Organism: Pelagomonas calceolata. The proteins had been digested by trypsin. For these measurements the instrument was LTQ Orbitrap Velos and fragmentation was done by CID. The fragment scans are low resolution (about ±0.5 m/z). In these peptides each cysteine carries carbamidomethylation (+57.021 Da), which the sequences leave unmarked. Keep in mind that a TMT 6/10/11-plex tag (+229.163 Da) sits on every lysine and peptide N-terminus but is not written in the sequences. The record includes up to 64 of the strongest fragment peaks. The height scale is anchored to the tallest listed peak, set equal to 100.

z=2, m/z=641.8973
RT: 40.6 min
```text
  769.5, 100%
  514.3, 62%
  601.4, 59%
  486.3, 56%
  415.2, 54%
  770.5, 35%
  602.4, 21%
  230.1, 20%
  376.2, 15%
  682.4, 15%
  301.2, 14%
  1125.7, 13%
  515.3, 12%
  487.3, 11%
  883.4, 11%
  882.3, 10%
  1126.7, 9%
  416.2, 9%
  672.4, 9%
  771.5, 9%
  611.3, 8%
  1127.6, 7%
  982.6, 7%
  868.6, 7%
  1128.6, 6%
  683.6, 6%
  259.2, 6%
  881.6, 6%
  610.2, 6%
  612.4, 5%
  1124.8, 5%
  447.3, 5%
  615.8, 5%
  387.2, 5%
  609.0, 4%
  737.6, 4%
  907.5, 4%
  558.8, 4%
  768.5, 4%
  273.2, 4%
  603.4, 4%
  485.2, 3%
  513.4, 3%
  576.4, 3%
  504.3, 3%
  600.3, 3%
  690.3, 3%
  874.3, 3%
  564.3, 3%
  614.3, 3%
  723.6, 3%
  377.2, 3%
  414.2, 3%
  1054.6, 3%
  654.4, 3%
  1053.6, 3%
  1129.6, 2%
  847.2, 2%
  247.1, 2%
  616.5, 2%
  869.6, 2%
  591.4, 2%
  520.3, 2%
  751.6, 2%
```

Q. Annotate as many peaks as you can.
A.
769.5 → y5
514.3 → b3
601.4 → y3
486.3 → a3
415.2 → b2
770.5 → y5 M+1
602.4 → y3 M+1
376.2 → y1
682.4 → b5
301.2 → b1
515.3 → b3 M+1
416.2 → b2 M+1
672.4 → y4
611.3 → b4
982.6 → y7
868.6 → y6
683.6 → b5 M+1
387.2 → a2
907.5 → b7
273.2 → a1
504.3 → y2
377.2 → y1 M+1
869.6 → y6 M+1

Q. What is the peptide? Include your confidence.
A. ANVPAPQK, 0.99

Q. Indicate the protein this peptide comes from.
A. Ubiquitin fusion degradation protein UFD1 (PCAL00307_LOCUS17630, A0A7S4A370), residues 195 to 202.

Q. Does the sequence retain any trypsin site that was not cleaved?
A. No missed sites.

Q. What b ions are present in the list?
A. b1, b2, b3, b4, b5 and b7.